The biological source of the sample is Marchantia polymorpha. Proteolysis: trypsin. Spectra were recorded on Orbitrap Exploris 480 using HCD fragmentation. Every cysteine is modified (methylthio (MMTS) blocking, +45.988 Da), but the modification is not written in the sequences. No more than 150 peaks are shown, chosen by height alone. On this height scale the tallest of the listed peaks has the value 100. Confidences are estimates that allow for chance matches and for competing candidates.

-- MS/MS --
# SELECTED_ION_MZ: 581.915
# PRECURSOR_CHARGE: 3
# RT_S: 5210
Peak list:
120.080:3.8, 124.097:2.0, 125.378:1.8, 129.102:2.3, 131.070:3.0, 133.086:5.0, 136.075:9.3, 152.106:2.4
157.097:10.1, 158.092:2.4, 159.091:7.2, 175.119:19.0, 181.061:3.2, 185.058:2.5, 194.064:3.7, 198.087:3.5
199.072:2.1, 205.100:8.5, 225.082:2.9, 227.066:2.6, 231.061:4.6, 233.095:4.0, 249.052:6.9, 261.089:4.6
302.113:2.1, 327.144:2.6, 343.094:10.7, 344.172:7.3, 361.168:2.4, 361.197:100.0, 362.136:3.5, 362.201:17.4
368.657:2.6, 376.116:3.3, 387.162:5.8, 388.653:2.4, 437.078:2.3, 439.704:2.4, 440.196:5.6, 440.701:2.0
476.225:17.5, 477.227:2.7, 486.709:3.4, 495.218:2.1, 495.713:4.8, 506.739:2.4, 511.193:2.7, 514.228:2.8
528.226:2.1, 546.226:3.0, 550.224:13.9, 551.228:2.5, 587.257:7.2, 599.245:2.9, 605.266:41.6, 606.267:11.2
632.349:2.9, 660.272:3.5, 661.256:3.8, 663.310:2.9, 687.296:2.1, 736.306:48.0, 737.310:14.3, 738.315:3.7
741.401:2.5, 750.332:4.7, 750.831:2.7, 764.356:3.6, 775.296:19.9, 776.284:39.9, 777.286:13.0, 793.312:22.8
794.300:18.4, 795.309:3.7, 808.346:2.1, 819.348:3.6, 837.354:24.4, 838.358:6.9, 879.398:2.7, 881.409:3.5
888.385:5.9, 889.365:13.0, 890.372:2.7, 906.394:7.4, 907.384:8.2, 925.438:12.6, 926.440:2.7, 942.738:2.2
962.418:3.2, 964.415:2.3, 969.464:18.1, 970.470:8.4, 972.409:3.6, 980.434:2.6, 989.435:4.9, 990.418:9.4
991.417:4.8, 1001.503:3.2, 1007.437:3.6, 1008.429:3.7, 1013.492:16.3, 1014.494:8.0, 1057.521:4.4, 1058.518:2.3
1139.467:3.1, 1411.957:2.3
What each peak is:
* 175.12 = y1 +R
* 361.20 = y2 +W
* 476.23 = y3 +D
* 605.27 = y4 +E
* 736.31 = y5 +M
* 368.66 = y5 2+
* 837.35 = y6 +T
* 750.33 = y11 2+
* 793.31 = b6
* 906.39 = b7 +L
* 1007.44 = b8 +T
* 158.09 = y1-NH3
* 344.17 = y2-NH3
* 587.26 = y4-H2O
* 819.35 = y6-H2O
* 227.07 = b2-NH3
* 546.23 = b4-NH3
* 660.27 = b5-H2O
* 661.26 = b5-NH3
* 775.30 = b6-H2O
* 776.28 = b6-NH3
* 888.39 = b7-H2O
* 889.37 = b7-NH3
* 989.44 = b8-H2O
* 990.42 = b8-NH3
* 495.22 = b8-H2O 2+
* 495.71 = b8-NH3 2+
* 205.10 = int. TM-CO
* 231.06 = int. DD
* 233.10 = int. TM
* 261.09 = int. ME
* 302.11 = int. DW
* 362.14 = int. TME
* 376.12 = int. MED
* 387.16 = int. RDD
* 550.22 = int. YRDD
* 136.08 = imm(Y)
* 159.09 = imm(W)
* 362.20 = y2 M+1
* 477.23 = y3 M+1
* 551.23 = int. YRDD M+1
* 606.27 = y4 M+1
* 737.31 = y5 M+1
* 738.32 = y5 M+2
* 750.83 = y11 2+ M+1
* 777.29 = b6-NH3 M+1
* 838.36 = y6 M+1
* 890.37 = b7-NH3 M+1
* 991.42 = b8-NH3 M+1
Rank 1: ENYRDDLTMEDWR at M+1
Assignment confidence: leaning
Lower-ranked matches: EN[Deamidated]YRDDLTMEDWR, doubtful
The extra dalton could be deamidation or an isotope peak.
Precursor neutral mass: 1742.723 Da (M+1 peak)